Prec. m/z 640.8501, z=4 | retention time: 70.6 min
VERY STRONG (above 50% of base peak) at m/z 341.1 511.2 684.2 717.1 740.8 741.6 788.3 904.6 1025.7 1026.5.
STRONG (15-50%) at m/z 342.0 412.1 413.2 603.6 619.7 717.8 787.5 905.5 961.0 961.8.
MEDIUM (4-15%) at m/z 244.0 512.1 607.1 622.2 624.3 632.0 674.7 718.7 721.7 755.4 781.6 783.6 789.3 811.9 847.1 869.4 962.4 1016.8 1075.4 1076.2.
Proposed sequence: none found

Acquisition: Peptides were produced with trypsin as the protease. Fragmentation was done with CID. Fragment masses are of low resolution, good to about 0.5 m/z.